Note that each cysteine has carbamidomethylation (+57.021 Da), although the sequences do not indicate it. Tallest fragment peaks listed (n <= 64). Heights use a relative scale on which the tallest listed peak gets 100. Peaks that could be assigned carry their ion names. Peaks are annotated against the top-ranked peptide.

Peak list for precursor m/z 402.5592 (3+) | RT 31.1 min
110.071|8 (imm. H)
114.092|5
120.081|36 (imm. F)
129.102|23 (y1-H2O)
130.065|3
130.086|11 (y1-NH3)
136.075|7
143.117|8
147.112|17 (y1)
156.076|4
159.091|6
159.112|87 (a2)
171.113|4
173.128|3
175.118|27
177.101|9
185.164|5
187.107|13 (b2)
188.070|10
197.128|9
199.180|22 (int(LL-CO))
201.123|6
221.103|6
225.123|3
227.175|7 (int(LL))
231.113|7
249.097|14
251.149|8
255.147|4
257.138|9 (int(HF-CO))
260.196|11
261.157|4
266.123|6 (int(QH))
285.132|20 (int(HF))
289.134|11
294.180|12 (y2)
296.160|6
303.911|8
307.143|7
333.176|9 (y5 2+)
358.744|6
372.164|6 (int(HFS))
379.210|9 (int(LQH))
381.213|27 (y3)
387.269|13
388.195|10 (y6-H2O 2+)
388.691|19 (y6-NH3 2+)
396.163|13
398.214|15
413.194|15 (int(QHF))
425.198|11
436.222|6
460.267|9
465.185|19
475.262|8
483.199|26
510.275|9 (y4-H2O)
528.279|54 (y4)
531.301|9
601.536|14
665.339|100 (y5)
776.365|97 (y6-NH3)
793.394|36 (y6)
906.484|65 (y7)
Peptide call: SVLLQHFSFK
Est. probability: 0.99
Chemical formula: C58H88N14O14; Theoretical neutral mass: 1204.6604 Da; Precursor mass error: -3.9 ppm; Intensity explained: 68%; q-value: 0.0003; Observed mass: 1204.656 Da; Order not shown by the fragments: S1-V2

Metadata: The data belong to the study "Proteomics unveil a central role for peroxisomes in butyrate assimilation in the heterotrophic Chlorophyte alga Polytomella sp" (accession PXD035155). The sample was taken from Polytomella sp. SAG 198.80. Sample details: strain: SAG 198.80; material: cells; medium: HBP medium with butyrate (1 gC/L); time: exponential growth phase. The protease used was trypsin. MS used: Q Exactive HF.